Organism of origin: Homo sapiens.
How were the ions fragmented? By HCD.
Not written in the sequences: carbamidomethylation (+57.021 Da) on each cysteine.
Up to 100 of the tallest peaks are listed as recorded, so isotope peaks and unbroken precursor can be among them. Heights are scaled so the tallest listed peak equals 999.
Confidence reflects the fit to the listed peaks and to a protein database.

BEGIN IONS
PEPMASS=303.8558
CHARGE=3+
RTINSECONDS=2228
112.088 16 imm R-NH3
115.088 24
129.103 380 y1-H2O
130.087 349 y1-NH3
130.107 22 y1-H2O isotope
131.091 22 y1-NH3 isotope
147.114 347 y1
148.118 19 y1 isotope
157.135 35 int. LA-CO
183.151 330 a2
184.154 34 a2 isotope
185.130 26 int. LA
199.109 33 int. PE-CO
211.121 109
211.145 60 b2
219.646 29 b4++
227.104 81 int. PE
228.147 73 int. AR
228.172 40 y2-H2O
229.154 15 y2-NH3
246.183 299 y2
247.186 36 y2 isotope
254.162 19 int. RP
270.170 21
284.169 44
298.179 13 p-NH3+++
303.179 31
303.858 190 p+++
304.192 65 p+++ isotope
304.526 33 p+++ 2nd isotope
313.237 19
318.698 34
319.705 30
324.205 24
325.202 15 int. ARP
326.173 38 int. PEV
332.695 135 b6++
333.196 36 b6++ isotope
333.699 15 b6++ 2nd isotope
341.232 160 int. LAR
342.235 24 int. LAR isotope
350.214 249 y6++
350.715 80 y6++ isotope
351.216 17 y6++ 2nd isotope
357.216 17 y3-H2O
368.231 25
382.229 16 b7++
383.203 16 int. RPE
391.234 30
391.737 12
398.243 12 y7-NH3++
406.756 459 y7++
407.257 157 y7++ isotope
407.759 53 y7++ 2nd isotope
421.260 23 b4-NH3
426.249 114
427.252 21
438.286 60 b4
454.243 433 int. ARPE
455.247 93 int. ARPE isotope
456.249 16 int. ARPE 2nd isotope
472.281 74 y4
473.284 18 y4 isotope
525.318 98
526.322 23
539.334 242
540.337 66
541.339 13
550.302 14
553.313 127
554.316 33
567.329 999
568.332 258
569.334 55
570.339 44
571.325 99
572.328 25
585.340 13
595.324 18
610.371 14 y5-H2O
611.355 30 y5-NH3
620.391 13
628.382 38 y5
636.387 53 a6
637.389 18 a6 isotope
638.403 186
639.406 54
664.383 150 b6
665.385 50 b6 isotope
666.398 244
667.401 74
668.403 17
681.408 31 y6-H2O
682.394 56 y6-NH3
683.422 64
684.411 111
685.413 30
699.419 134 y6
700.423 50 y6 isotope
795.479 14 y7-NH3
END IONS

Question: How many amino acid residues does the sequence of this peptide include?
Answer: 8 amino acid residues.

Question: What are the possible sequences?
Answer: PLARPEVK (confident, 99%)

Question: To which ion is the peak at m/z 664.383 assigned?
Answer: m/z 664.383 is due to b6, that is, the first 6 residues (PLARPE), charge 1+.

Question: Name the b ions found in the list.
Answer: b2, b4, b6 and b7.

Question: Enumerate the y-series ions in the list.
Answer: y1, y2, y4, y5, y6 and y7.